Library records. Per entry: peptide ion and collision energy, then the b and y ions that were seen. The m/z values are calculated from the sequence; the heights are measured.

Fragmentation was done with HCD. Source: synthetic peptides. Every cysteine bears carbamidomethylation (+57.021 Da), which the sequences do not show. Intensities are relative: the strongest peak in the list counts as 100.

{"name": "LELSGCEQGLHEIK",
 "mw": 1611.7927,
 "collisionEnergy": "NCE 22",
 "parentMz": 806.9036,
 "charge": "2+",
 "peaks": [[147.11,14,"y1"],[243.13,33,"b2"],[260.20,16,"y2"],[356.22,10,"b3"],[389.24,15,"y3"],[443.25,9,"b4"],[526.30,23,"y4"],[585.78,5,"y10^2"],[629.30,32,"y11^2"],[677.31,10,"b12^2"],[685.84,100,"y12^2"],[696.40,14,"y6"],[733.85,12,"b13^2"],[750.36,13,"y13^2"],[789.34,16,"b7"],[824.46,11,"y7"],[917.40,7,"b8"],[953.51,11,"y8"],[974.42,2,"b9"],[1087.51,10,"b10"],[1113.54,9,"y9"],[1170.56,21,"y10"],[1224.57,11,"b11"],[1257.59,23,"y11"],[1353.61,12,"b12"],[1370.67,7,"y12"],[1466.69,11,"b13"]]}

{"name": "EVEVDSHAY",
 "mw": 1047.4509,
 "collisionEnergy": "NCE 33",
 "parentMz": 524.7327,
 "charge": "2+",
 "peaks": [[182.08,36,"y1"],[229.12,34,"b2"],[253.12,5,"y2"],[346.16,6,"y6^2"],[358.16,7,"b3"],[390.18,30,"y3"],[477.21,47,"y4"],[592.24,100,"y5"],[691.30,51,"y6"],[820.35,64,"y7"],[919.42,4,"y8"]]}

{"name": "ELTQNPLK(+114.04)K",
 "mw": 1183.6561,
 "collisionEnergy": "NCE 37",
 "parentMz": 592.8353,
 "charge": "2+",
 "peaks": [[147.11,29,"y1"],[243.13,16,"b2"],[389.25,61,"y2"],[502.33,10,"y3"],[599.39,100,"y4"],[713.43,36,"y5"],[841.49,6,"y6"],[942.54,23,"y7"]]}

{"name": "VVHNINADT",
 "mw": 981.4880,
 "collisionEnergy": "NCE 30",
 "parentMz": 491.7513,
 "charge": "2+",
 "peaks": [[120.07,100,"y1"],[235.09,45,"y2"],[336.20,68,"b3"],[339.19,45,"b6^2"],[450.25,45,"b4"],[563.33,79,"b5"],[677.37,73,"b6"],[748.41,59,"b7"],[863.44,57,"b8"]]}

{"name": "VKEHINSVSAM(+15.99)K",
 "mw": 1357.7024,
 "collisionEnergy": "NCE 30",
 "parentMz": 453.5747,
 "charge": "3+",
 "peaks": [[147.11,34,"y1"],[294.15,18,"y2"],[304.18,10,"b5^2"],[361.20,31,"b6^2"],[365.19,13,"y3"],[404.72,24,"b7^2"],[452.22,100,"y4"],[494.27,46,"b4"],[501.76,27,"y9^2"],[551.29,25,"y5"],[566.28,35,"y10^2"],[607.36,14,"b5"],[630.32,77,"y11^2"],[638.32,33,"y6"],[752.36,42,"y7"],[808.43,19,"b7"],[865.44,13,"y8"]]}

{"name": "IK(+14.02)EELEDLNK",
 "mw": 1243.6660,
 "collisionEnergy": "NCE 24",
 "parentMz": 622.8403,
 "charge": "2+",
 "peaks": [[147.11,29,"y1"],[256.20,18,"b2"],[261.16,31,"y2"],[374.24,80,"y3"],[385.24,13,"b3"],[489.27,25,"y4"],[495.24,54,"y8^2"],[514.29,9,"b4"],[566.30,50,"y9^2"],[618.31,6,"y5"],[627.37,14,"b5"],[731.39,15,"y6"],[756.41,35,"b6"],[860.44,16,"y7"],[871.44,100,"b7"],[984.52,50,"b8"],[989.48,72,"y8"],[1098.57,39,"b9"]]}

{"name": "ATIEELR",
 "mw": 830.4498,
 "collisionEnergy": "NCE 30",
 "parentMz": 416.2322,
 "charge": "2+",
 "peaks": [[173.09,20,"b2"],[175.12,11,"y1"],[288.20,23,"y2"],[330.19,6,"y5^2"],[417.25,26,"y3"],[546.29,100,"y4"],[659.37,83,"y5"],[760.42,11,"y6"]]}

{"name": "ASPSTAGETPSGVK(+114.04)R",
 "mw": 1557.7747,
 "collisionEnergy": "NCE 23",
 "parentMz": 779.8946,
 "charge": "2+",
 "peaks": [[175.12,2,"y1"],[343.16,2,"b4"],[417.26,3,"y2"],[444.21,2,"b5"],[515.25,7,"b6"],[572.27,2,"b7"],[573.35,1,"y4"],[608.82,3,"y11^2"],[700.86,100,"y13^2"],[744.38,4,"y14^2"],[757.43,26,"y6"],[802.36,11,"b9"],[858.48,14,"y7"],[987.52,4,"y8"],[1044.54,22,"y9"],[1115.58,9,"y10"],[1142.53,1,"b13"],[1216.63,3,"y11"],[1303.66,2,"y12"],[1384.67,2,"b14"]]}

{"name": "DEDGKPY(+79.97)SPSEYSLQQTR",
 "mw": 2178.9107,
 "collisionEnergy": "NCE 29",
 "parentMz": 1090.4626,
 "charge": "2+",
 "peaks": [[175.12,6,"y1"],[245.08,11,"b2"],[276.17,5,"y2"],[360.10,11,"b3"],[404.23,9,"y3"],[417.13,26,"b4"],[532.28,11,"y4"],[545.22,28,"b5"],[642.27,5,"b6"],[645.37,5,"y5"],[732.40,13,"y6"],[818.36,59,"y13^2"],[882.40,18,"y14^2"],[885.30,11,"b7"],[895.46,16,"y7"],[910.91,73,"y15^2"],[968.43,25,"y16^2"],[972.33,15,"b8"],[1032.95,22,"y17^2"],[1111.54,3,"y9"],[1156.42,2,"b10"],[1208.59,42,"y10"],[1285.46,5,"b11"],[1295.62,23,"y11"],[1448.53,3,"b12"],[1538.65,6,"y12"],[1635.71,100,"y13"],[1648.64,1,"b14"],[1776.70,1,"b15"]]}

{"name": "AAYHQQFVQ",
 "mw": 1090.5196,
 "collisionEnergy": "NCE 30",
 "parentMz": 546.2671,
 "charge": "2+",
 "peaks": [[143.08,3,"b2"],[147.08,100,"y1"],[246.14,22,"y2"],[350.16,6,"b6^2"],[423.70,7,"b7^2"],[443.20,8,"b4"],[571.26,11,"b5"],[699.32,33,"b6"],[846.39,48,"b7"],[945.46,22,"b8"]]}

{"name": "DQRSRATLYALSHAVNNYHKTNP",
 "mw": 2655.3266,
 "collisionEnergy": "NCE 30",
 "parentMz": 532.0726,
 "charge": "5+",
 "peaks": [[116.07,100,"y1"],[298.66,2,"y5^2"],[322.17,2,"b5^2"],[380.19,3,"y6^2"],[400.19,1,"b3"],[432.21,4,"y11^3"],[459.26,7,"y4"],[461.23,3,"y12^3"],[464.75,8,"b8^2"],[500.60,26,"b13^3"],[524.27,37,"b14^3"],[543.77,5,"y9^2"],[546.28,13,"b9^2"],[557.30,15,"b15^3"],[579.29,15,"y10^2"],[581.80,35,"b10^2"],[595.31,22,"b16^3"],[596.32,21,"y5"],[633.33,26,"b17^3"],[638.34,21,"b11^2"],[647.82,5,"y11^2"],[648.33,4,"y17^3"],[681.86,43,"b12^2"],[687.68,7,"b18^3"],[691.33,4,"y12^2"],[724.04,2,"y19^3"],[733.37,4,"b19^3"],[750.39,7,"b13^2"],[759.38,2,"y6"],[776.06,2,"b20^3"],[785.91,4,"b14^2"],[873.42,2,"y7"],[892.46,1,"b16^2"],[1031.02,2,"b18^2"]]}

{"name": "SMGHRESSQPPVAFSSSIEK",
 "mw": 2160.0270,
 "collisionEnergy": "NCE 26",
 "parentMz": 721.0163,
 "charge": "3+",
 "peaks": [[147.11,2,"y1"],[219.08,2,"b2"],[276.16,2,"y2"],[436.69,2,"b8^2"],[500.72,38,"b9^2"],[532.78,3,"y10^2"],[549.24,18,"b10^2"],[563.30,1,"y5"],[581.31,100,"y11^2"],[597.77,4,"b11^2"],[647.30,9,"b12^2"],[650.34,5,"y6"],[682.82,7,"b13^2"],[756.36,2,"b14^2"],[797.40,9,"y7"],[868.44,13,"y8"],[872.37,3,"b8"],[874.94,1,"y16^2"],[967.51,5,"y9"],[971.98,5,"y18^2"],[1000.43,51,"b9"],[1007.97,1,"b19^2"],[1064.56,20,"y10"],[1161.61,17,"y11"]]}